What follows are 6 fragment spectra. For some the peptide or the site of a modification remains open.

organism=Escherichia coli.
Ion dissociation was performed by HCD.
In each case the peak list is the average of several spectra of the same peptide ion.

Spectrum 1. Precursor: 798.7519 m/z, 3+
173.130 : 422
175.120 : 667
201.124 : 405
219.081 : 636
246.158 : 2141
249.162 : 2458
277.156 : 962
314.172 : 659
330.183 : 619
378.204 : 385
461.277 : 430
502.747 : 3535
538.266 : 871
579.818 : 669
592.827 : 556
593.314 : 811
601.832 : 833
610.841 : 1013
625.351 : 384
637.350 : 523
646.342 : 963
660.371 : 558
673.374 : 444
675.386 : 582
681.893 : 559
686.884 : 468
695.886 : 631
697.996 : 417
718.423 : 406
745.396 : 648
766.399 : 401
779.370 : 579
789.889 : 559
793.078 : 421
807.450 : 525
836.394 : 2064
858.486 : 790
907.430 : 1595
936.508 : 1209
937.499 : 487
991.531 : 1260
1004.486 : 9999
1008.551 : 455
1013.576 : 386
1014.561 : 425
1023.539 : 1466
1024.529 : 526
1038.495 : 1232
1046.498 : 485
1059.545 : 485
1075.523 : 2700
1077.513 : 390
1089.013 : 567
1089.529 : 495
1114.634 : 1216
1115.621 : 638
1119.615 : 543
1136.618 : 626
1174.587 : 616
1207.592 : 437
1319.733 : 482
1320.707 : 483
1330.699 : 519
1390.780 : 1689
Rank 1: LYTALRGTDKTVAPAGGEAFEAR
Confidence: very strong
Residues whose order the peaks leave open: L1-Y2, A4-R6, G7-D9, G17-E18, A19-E21
Marked peaks:
173.130 : 422 int(TV-CO)
175.120 : 667 y1
201.124 : 405 int(TV)
219.081 : 636 ?
246.158 : 2141 y2
249.162 : 2458 a2
277.156 : 962 b2
314.172 : 659 ?
330.183 : 619 ?
378.204 : 385 b3
461.277 : 430 ?
502.747 : 3535 y10²⁺
538.266 : 871 y11²⁺
579.818 : 669 ?
592.827 : 556 ?
593.314 : 811 y5
601.832 : 833 b11-H2O²⁺
610.841 : 1013 b11²⁺
625.351 : 384 ?
637.350 : 523 ?
646.342 : 963 ?
660.371 : 558 b12²⁺
673.374 : 444 ?
675.386 : 582 ?
681.893 : 559 ?
686.884 : 468 b13-H2O²⁺
695.886 : 631 b13²⁺
697.996 : 417 ?
718.423 : 406 b6
745.396 : 648 ?
766.399 : 401 ?
779.370 : 579 y7
789.889 : 559 ?
793.078 : 421 prec-NH3³⁺
807.450 : 525 ?
836.394 : 2064 y8
858.486 : 790 b8-H2O
907.430 : 1595 y9
936.508 : 1209 ?
937.499 : 487 ?
991.531 : 1260 b9
1004.486 : 9999 y10
1008.551 : 455 ?
1013.576 : 386 ?
1014.561 : 425 ?
1023.539 : 1466 ?
1024.529 : 526 ?
1038.495 : 1232 ?
1046.498 : 485 ?
1059.545 : 485 y21²⁺
1075.523 : 2700 y11
1077.513 : 390 ?
1089.013 : 567 ?
1089.529 : 495 ?
1114.634 : 1216 ?
1115.621 : 638 ?
1119.615 : 543 b10
1136.618 : 626 ?
1174.587 : 616 y12
1207.592 : 437 ?
1319.733 : 482 b12
1320.707 : 483 ?
1330.699 : 519 ?
1390.780 : 1689 b13

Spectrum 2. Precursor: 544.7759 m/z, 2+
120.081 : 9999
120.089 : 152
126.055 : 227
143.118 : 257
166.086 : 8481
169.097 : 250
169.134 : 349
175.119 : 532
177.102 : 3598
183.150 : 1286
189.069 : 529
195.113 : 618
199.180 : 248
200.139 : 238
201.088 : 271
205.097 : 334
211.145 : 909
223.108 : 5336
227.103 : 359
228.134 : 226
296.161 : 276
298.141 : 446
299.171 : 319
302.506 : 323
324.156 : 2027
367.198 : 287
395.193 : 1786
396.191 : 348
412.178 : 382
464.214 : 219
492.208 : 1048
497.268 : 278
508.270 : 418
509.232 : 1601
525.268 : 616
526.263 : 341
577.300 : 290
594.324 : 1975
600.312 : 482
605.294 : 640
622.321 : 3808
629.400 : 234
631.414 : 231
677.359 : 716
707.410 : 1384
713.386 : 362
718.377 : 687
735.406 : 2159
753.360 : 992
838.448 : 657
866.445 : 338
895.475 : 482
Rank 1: LPPEANLMGF
Confidence: very strong
Residues whose order the peaks leave open: L1-P2, P3-N6
Marked peaks:
120.081 : 9999 Imm-F
120.089 : 152 ?
126.055 : 227 ?
143.118 : 257 ?
166.086 : 8481 y1
169.097 : 250 ?
169.134 : 349 ?
175.119 : 532 ?
177.102 : 3598 ?
183.150 : 1286 a2
189.069 : 529 int(MG)
195.113 : 618 int(PP)
199.180 : 248 ?
200.139 : 238 int(NL-CO)
201.088 : 271 int(EA)
205.097 : 334 y2-H2O
211.145 : 909 b2
223.108 : 5336 y2
227.103 : 359 int(PE)
228.134 : 226 int(NL)
296.161 : 276 ?
298.141 : 446 int(PEA)
299.171 : 319 int(ANL)
302.506 : 323 ?
324.156 : 2027 int(PPE)
367.198 : 287 ?
395.193 : 1786 int(PPEA)
396.191 : 348 int(PPEA) iso1
412.178 : 382 int(PEAN)
464.214 : 219 ?
492.208 : 1048 ?
497.268 : 278 ?
508.270 : 418 ?
509.232 : 1601 int(PPEAN)
525.268 : 616 int(PEANL)
526.263 : 341 int(PEANL) iso1
577.300 : 290 ?
594.324 : 1975 a6
600.312 : 482 ?
605.294 : 640 b6-NH3
622.321 : 3808 b6
629.400 : 234 ?
631.414 : 231 ?
677.359 : 716 ?
707.410 : 1384 a7
713.386 : 362 ?
718.377 : 687 b7-NH3
735.406 : 2159 b7
753.360 : 992 ?
838.448 : 657 a8
866.445 : 338 b8
895.475 : 482 ?

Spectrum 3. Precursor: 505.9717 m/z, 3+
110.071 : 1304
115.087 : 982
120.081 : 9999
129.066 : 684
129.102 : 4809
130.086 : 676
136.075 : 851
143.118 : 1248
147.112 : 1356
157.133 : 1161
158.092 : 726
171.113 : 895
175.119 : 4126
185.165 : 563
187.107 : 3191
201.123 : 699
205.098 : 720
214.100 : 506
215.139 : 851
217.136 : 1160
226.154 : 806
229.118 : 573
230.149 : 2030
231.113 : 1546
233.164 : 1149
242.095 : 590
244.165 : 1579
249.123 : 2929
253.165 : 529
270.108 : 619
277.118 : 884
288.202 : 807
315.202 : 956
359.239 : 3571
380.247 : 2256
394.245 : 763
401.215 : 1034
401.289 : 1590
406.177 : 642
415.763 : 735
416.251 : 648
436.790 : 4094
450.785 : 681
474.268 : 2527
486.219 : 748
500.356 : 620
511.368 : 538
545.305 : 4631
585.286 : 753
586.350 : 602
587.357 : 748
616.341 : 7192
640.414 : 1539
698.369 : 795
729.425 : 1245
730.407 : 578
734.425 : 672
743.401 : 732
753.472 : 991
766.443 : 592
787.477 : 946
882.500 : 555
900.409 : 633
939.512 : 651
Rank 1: LRKLEFLAADALR
Confidence: very strong
Residues whose order the peaks leave open: L1-L4
Marked peaks:
110.071 : 1304 ?
115.087 : 982 ?
120.081 : 9999 Imm-F
129.066 : 684 ?
129.102 : 4809 ?
130.086 : 676 ?
136.075 : 851 ?
143.118 : 1248 ?
147.112 : 1356 ?
157.133 : 1161 ?
158.092 : 726 y1-NH3
171.113 : 895 ?
175.119 : 4126 y1
185.165 : 563 ?
187.107 : 3191 ?
201.123 : 699 ?
205.098 : 720 ?
214.100 : 506 ?
215.139 : 851 ?
217.136 : 1160 ?
226.154 : 806 ?
229.118 : 573 ?
230.149 : 2030 ?
231.113 : 1546 ?
233.164 : 1149 ?
242.095 : 590 ?
244.165 : 1579 ?
249.123 : 2929 int(EF-CO)
253.165 : 529 b2-NH3
270.108 : 619 ?
277.118 : 884 int(EF)
288.202 : 807 y2
315.202 : 956 ?
359.239 : 3571 y3
380.247 : 2256 ?
394.245 : 763 b6²⁺
401.215 : 1034 ?
401.289 : 1590 ?
406.177 : 642 ?
415.763 : 735 ?
416.251 : 648 ?
436.790 : 4094 ?
450.785 : 681 b7²⁺
474.268 : 2527 y4
486.219 : 748 ?
500.356 : 620 ?
511.368 : 538 b4
545.305 : 4631 y5
585.286 : 753 ?
586.350 : 602 ?
587.357 : 748 ?
616.341 : 7192 y6
640.414 : 1539 b5
698.369 : 795 ?
729.425 : 1245 y7
730.407 : 578 ?
734.425 : 672 ?
743.401 : 732 ?
753.472 : 991 ?
766.443 : 592 ?
787.477 : 946 b6
882.500 : 555 ?
900.409 : 633 ?
939.512 : 651 ?

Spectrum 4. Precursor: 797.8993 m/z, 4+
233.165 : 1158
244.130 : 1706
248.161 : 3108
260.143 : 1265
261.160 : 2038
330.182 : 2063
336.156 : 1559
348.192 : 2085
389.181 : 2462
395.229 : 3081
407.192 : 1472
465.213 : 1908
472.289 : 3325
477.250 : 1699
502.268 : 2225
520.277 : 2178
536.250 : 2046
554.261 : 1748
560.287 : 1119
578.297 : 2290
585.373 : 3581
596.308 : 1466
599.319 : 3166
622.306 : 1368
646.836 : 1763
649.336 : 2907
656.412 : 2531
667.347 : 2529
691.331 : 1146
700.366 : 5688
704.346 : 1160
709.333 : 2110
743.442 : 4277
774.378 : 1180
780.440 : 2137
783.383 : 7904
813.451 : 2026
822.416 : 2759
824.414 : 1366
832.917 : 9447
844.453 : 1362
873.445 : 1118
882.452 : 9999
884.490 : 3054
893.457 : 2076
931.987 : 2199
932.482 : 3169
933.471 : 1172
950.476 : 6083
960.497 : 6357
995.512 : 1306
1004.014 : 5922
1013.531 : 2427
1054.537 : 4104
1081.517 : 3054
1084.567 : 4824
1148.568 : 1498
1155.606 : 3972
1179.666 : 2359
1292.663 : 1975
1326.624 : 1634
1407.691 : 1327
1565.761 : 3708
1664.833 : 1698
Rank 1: MKAQYSIAGMTSGVVVGTDHAAEAITGFFTK
Confidence: very strong
Residues whose order the peaks leave open: M1-K2, A3-Y5, G17-T18, G27-F28, T30-K31
Marked peaks:
233.165 : 1158 ?
244.130 : 1706 int(SGV)
248.161 : 3108 y2
260.143 : 1265 b2
261.160 : 2038 ?
330.182 : 2063 ?
336.156 : 1559 ?
348.192 : 2085 ?
389.181 : 2462 ?
395.229 : 3081 y3
407.192 : 1472 ?
465.213 : 1908 ?
472.289 : 3325 ?
477.250 : 1699 ?
502.268 : 2225 ?
520.277 : 2178 ?
536.250 : 2046 ?
554.261 : 1748 ?
560.287 : 1119 ?
578.297 : 2290 ?
585.373 : 3581 ?
596.308 : 1466 ?
599.319 : 3166 y5
622.306 : 1368 b5
646.836 : 1763 y12²⁺
649.336 : 2907 ?
656.412 : 2531 ?
667.347 : 2529 ?
691.331 : 1146 ?
700.366 : 5688 y6
704.346 : 1160 y13²⁺
709.333 : 2110 b6
743.442 : 4277 ?
774.378 : 1180 y15-H2O²⁺
780.440 : 2137 ?
783.383 : 7904 y15²⁺
813.451 : 2026 y7
822.416 : 2759 b7
824.414 : 1366 ?
832.917 : 9447 y16²⁺
844.453 : 1362 ?
873.445 : 1118 y17-H2O²⁺
882.452 : 9999 y17²⁺
884.490 : 3054 y8
893.457 : 2076 b8
931.987 : 2199 y18²⁺
932.482 : 3169 y18²⁺ iso1
933.471 : 1172 ?
950.476 : 6083 b9
960.497 : 6357 y19²⁺
995.512 : 1306 y9-H2O
1004.014 : 5922 y20²⁺
1013.531 : 2427 y9
1054.537 : 4104 y21²⁺
1081.517 : 3054 b10
1084.567 : 4824 y10
1148.568 : 1498 y23²⁺
1155.606 : 3972 y11
1179.666 : 2359 ?
1292.663 : 1975 y12
1326.624 : 1634 b13
1407.691 : 1327 y13
1565.761 : 3708 y15
1664.833 : 1698 y16

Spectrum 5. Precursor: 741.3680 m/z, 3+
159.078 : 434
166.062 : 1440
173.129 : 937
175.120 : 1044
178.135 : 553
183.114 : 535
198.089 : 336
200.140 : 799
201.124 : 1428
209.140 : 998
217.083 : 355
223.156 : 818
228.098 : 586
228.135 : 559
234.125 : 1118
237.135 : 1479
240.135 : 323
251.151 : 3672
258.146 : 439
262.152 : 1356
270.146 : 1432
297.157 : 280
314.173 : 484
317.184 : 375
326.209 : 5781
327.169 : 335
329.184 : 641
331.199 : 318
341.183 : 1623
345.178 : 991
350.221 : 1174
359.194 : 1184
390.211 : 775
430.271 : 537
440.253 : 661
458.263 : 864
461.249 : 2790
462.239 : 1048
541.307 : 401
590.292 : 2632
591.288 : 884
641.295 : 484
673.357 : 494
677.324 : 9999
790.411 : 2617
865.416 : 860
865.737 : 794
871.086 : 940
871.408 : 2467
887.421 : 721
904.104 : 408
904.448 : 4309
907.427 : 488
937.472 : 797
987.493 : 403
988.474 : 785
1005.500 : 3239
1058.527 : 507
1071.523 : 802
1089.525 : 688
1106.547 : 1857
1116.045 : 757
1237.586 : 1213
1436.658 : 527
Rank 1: LSSAVTNLN[Deamidated]NTTTNLSEAQSR
Confidence: weak
Competing matches: LSSAVTNLNN[Deamidated]TTTNLSEAQSR [very weak]
These differ only in where the modification sits.
Marked peaks (first sequence):
159.078 : 434 int(SA)
166.062 : 1440 ?
173.129 : 937 a2
175.120 : 1044 y1
178.135 : 553 ?
183.114 : 535 b2-H2O
198.089 : 336 ?
200.140 : 799 int(NL-CO)
201.124 : 1428 b2
209.140 : 998 ?
217.083 : 355 int(SE)
223.156 : 818 ?
228.098 : 586 ?
228.135 : 559 int(NL)
234.125 : 1118 ?
237.135 : 1479 ?
240.135 : 323 int(SAV-H2O)
251.151 : 3672 ?
258.146 : 439 int(SAV)
262.152 : 1356 y2
270.146 : 1432 b3-H2O
297.157 : 280 ?
314.173 : 484 ?
317.184 : 375 ?
326.209 : 5781 ?
327.169 : 335 ?
329.184 : 641 int(TNL)
331.199 : 318 a4
341.183 : 1623 b4-H2O
345.178 : 991 int(SSAV)
350.221 : 1174 ?
359.194 : 1184 b4
390.211 : 775 y3
430.271 : 537 a5
440.253 : 661 b5-H2O
458.263 : 864 b5
461.249 : 2790 y4
462.239 : 1048 ?
541.307 : 401 ?
590.292 : 2632 y5
591.288 : 884 y5 iso1
641.295 : 484 ?
673.357 : 494 b7
677.324 : 9999 y6
790.411 : 2617 y7
865.416 : 860 ?
865.737 : 794 ?
871.086 : 940 ?
871.408 : 2467 ?
887.421 : 721 y8-NH3
904.104 : 408 ?
904.448 : 4309 y8
907.427 : 488 ?
937.472 : 797 ?
987.493 : 403 y9-H2O
988.474 : 785 y9-NH3
1005.500 : 3239 y9
1058.527 : 507 ?
1071.523 : 802 ?
1089.525 : 688 y10-NH3
1106.547 : 1857 y10
1116.045 : 757 ?
1237.586 : 1213 ?
1436.658 : 527 y13

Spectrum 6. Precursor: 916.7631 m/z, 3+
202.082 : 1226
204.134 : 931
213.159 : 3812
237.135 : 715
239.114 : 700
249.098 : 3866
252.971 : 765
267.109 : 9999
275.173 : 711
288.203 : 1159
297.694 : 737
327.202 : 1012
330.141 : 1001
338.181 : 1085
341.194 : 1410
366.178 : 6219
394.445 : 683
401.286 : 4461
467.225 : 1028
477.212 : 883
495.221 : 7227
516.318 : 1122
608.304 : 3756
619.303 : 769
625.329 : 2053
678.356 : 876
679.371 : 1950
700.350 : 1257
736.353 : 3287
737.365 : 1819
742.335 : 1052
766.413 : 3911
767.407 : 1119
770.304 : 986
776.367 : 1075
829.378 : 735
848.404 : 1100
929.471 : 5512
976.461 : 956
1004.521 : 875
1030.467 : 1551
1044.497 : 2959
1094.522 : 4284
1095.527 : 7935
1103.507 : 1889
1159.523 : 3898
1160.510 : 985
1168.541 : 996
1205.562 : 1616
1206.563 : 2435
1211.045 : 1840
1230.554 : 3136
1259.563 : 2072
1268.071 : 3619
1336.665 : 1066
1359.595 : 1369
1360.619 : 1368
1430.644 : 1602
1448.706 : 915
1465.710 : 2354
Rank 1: LVN[Deamidated]SQFSQRQEAEADDYSYDLLR
Confidence: very strong
Residues whose order the peaks leave open: L1-V2, S4-Q5, F6-E11, L22-R23
Marked peaks:
202.082 : 1226 ?
204.134 : 931 ?
213.159 : 3812 b2
237.135 : 715 ?
239.114 : 700 ?
249.098 : 3866 ?
252.971 : 765 ?
267.109 : 9999 ?
275.173 : 711 ?
288.203 : 1159 y2
297.694 : 737 ?
327.202 : 1012 ?
330.141 : 1001 ?
338.181 : 1085 ?
341.194 : 1410 ?
366.178 : 6219 ?
394.445 : 683 ?
401.286 : 4461 y3
467.225 : 1028 ?
477.212 : 883 ?
495.221 : 7227 ?
516.318 : 1122 y4
608.304 : 3756 ?
619.303 : 769 ?
625.329 : 2053 ?
678.356 : 876 ?
679.371 : 1950 y5
700.350 : 1257 ?
736.353 : 3287 ?
737.365 : 1819 ?
742.335 : 1052 ?
766.413 : 3911 y6
767.407 : 1119 y6 iso1
770.304 : 986 ?
776.367 : 1075 ?
829.378 : 735 ?
848.404 : 1100 ?
929.471 : 5512 y7
976.461 : 956 ?
1004.521 : 875 ?
1030.467 : 1551 ?
1044.497 : 2959 y8
1094.522 : 4284 ?
1095.527 : 7935 ?
1103.507 : 1889 y18²⁺
1159.523 : 3898 y9
1160.510 : 985 y9 iso1
1168.541 : 996 ?
1205.562 : 1616 ?
1206.563 : 2435 ?
1211.045 : 1840 y20²⁺
1230.554 : 3136 y10
1259.563 : 2072 y21-H2O²⁺
1268.071 : 3619 ?
1336.665 : 1066 ?
1359.595 : 1369 y11
1360.619 : 1368 y11 iso1
1430.644 : 1602 y12
1448.706 : 915 ?
1465.710 : 2354 ?